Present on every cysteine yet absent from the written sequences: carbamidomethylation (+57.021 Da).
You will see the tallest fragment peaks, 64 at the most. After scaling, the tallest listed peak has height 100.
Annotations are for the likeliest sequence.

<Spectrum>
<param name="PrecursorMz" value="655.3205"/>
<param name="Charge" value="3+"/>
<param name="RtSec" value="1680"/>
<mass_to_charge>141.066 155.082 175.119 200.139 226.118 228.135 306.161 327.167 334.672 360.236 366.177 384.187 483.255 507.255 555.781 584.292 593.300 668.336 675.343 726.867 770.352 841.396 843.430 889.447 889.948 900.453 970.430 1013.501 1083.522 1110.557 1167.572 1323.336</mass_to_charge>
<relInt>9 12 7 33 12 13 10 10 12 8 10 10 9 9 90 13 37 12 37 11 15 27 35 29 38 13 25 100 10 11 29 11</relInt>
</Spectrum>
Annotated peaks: 175.119: y1; 360.236: y3; 675.343: y6; 843.430: y8; 900.453: y9; 1013.501: y10; 507.255: y10++; 1110.557: y11; 555.781: y11++; 1167.572: y12; 584.292: y12++; 889.447: y19++; 593.300: y19+++; 155.082: int PG; 200.139: int VQ-CO; 226.118: int PGA; 228.135: int VQ; 327.167: int PGAT; 384.187: int PGATG; 483.255: int PGATGV; 889.948: y19++ isotope
Ranked matches:
- GEPGATGVQGPP[+15.9949]GPAGEEGKR (40%)
Precursor neutral mass: 1962.940 Da

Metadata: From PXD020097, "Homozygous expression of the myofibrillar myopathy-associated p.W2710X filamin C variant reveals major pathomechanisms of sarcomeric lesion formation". This one is from Mus musculus. Conditions of this sample: material: soleus muscle fiber sarcoplasm, laser-microdissected; extract: tryptic digest. Protease used: trypsin. For these measurements the instrument was Q Exactive.